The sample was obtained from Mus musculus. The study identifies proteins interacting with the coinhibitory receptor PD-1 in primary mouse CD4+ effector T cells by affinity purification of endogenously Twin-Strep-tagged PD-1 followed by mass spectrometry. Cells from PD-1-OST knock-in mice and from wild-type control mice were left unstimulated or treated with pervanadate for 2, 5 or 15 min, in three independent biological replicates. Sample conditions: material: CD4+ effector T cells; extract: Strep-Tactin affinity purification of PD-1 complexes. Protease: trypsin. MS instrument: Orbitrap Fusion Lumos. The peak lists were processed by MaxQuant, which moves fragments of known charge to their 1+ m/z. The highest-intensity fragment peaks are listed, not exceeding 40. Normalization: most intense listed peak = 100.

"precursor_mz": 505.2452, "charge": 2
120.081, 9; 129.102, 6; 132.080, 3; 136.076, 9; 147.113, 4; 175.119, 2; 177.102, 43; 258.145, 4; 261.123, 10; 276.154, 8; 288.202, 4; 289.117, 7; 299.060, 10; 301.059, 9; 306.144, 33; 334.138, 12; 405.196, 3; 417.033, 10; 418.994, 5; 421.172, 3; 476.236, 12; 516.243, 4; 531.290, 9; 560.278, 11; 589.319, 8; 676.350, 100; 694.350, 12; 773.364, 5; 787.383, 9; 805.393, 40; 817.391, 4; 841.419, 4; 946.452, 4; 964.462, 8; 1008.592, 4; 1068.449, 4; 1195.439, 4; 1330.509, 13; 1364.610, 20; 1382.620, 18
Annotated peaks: 676.350 -> y6 | 177.102 -> a1 | 805.393 -> y7 | 306.144 -> a2 | 334.138 -> b2 | 476.236 -> y4 | 120.081 -> imm(F) | 787.383 -> y7-H2O | 276.154 -> y2 | 589.319 -> y5 | 129.102 -> y1-H2O | 147.113 -> y1 | 516.243 -> b4-H2O | 258.145 -> y2-H2O | 405.196 -> y3 | 421.172 -> b3
First choice: [Carbamidomethyl]-FESLAEEK
Reliability: 85%
Chemical formula: C44H68N10O17
Calculated monoisotopic mass: 1008.4764 Da
Precursor error: -0.5 ppm
Share of listed intensity explained: 61%
Bonds covered: 7 of 7
Protein match: Hematopoietic lineage cell-specific protein (Hcls1, P49710)
Protein positions: 242-249